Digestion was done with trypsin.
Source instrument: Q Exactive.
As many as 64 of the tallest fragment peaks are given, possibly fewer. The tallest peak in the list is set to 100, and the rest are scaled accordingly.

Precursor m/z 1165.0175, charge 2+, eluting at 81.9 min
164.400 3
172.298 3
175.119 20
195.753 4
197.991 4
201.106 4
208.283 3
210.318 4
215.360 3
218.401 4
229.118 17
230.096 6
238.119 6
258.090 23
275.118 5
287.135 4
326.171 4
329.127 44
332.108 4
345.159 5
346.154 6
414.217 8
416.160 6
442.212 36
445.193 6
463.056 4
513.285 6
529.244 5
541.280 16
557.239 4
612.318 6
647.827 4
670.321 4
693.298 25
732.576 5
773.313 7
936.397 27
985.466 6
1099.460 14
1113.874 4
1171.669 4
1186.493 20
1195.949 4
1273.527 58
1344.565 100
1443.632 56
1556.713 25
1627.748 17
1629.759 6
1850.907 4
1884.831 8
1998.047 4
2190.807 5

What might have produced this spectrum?
1) LDESPC[+57.0215]ALVASSYGWSGNMER | very high

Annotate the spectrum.
1344.565 (y12+), 1273.527 (y11+), 1443.632 (y13+), 329.127 (internal PC[+57.0215]A), 442.212 (internal PC[+57.0215]AL), 936.397 (y8+), 693.298 (y6+), 1556.713 (y14+), 258.090 (internal PC[+57.0215]), 1186.493 (y10+), 175.119 (y1+), 229.118 (b2+), 1627.748 (y15+), 541.280 (internal PC[+57.0215]ALV), 1099.460 (y9+), 1884.831 (y17+), 773.313 (b7+), 230.096 (internal PC[+57.0215]-CO), 612.318 (internal PC[+57.0215]ALVA), 416.160 (internal SPC[+57.0215]A), 985.466 (b9+), 445.193 (b4+), 345.159 (internal C[+57.0215]AL), 332.108 (internal DES), 287.135 (y2-NH3+)

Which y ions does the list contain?
y1, y6, y8, y9, y10, y11, y12, y13, y14, y15 and y17.

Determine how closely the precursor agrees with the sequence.
theoretical_mz=1165.0148; error=+2.3 ppm.

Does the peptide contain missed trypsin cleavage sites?
The peptide contains none.